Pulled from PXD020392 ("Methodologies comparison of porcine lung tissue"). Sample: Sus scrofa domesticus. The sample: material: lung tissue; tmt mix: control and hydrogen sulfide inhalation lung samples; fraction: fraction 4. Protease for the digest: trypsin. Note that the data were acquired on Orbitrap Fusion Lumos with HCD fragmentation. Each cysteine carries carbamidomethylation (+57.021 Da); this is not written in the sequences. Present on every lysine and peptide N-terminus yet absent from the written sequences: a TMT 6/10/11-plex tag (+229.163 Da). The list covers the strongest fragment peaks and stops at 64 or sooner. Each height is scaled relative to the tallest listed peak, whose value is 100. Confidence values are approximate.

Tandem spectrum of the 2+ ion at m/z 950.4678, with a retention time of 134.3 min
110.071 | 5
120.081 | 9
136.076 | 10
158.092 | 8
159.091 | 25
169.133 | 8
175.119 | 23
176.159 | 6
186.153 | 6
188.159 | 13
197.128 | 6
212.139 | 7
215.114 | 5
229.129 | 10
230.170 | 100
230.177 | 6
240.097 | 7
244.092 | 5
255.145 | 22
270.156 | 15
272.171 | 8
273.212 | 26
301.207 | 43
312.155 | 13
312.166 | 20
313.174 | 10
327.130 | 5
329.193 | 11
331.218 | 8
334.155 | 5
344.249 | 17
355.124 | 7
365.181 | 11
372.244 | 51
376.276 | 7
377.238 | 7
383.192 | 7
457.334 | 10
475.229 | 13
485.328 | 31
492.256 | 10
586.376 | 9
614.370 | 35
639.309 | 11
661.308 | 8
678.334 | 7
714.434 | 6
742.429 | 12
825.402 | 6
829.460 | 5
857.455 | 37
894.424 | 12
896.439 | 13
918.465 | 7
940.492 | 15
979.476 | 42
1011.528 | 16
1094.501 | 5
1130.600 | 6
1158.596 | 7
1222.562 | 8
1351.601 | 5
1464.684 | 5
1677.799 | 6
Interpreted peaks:
120.081: imm F
136.076: imm Y
158.092: y1-NH3
159.091: imm W
175.119: y1
230.170: cleaved tag
244.092: QD internal
255.145: y2-NH3
272.171: y2
273.212: a1
301.207: b1
312.166: y3-NH3
329.193: y3
334.155: FW internal
344.249: a2
372.244: b2
457.334: a3
475.229: y4-NH3
485.328: b3
492.256: y4
586.376: a4
614.370: b4
661.308: y5-NH3
678.334: y5
714.434: a5
742.429: b5
825.402: y6
829.460: a6
857.455: b6
896.439: y7
918.465: parent-CH4SO(2+)
940.492: b7-CH4SO
979.476: y8-CH4SO
1011.528: b8-CH4SO
1094.501: y9-CH4SO
1158.596: b9-CH4SO
1222.562: y10-CH4SO
1351.601: y11-CH4SO
1464.684: y12-CH4SO
Candidates, best first:
1. AALEQDM(ox)AFWYGPR (prob. 99%)
Mods: oxidation on M7
Calculated mass: 1898.9188 Da
Mass error: +1.2 ppm
Explained intensity: 77%
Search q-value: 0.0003
Observed mass: 1898.921 Da